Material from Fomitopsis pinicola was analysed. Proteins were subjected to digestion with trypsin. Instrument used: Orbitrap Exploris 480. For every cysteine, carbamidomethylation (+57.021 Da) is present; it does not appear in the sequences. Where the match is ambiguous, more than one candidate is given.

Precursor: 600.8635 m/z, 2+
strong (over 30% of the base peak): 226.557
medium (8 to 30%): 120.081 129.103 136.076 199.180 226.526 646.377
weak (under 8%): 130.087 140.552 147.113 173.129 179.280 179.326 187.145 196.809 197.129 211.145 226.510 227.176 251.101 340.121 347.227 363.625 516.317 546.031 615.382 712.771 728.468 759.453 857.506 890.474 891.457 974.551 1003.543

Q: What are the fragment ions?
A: 129.10 [y1-H2O] | 130.09 [y1-NH3] | 147.11 [y1] | 199.18 [a2] | 227.18 [b2] | 347.23 [y3] | 646.38 [y6] | 759.45 [y7] | 974.55 [y9]

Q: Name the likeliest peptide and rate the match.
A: LLNTLGLELSK
Certainty: 0.99
Likely co-fragmented peptide: TDEELVDIIR/2 at m/z 601.82, with 516.32 [y4] | 615.38 [y5] | 728.47 [y6] | 857.51 [y7]